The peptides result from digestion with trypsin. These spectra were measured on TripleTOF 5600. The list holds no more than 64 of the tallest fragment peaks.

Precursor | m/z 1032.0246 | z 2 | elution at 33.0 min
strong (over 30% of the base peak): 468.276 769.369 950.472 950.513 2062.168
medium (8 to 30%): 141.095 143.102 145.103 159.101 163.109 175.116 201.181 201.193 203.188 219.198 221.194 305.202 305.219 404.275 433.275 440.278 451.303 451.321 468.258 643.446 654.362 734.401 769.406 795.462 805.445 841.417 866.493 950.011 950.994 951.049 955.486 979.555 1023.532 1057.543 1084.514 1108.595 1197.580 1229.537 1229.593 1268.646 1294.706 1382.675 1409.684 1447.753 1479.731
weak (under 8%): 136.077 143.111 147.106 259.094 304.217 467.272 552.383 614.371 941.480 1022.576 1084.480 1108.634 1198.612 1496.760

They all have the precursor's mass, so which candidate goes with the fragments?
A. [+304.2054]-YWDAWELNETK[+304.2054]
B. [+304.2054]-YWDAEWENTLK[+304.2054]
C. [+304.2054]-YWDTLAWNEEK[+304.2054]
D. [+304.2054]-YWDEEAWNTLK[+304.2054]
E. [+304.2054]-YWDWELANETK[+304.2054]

Candidate E. Count of matched b and y ions: 10 for A, 6 for B, 6 for C, 6 for D and 16 for E.

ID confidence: very strong
Fragment assignments:
imm Y: 136.077
intact tag: 305.219
a1: 440.278
y1: 451.321
b1: 468.276
y2: 552.383
b2: 654.362
b3: 769.369
y4: 795.462
y5: 866.493
b4: 955.486
y6: 979.555
parent-NH3 2+: 1023.532
b5: 1084.514
y7: 1108.634
b6: 1197.580
b7: 1268.646
y8: 1294.706
b8: 1382.675
y9: 1409.684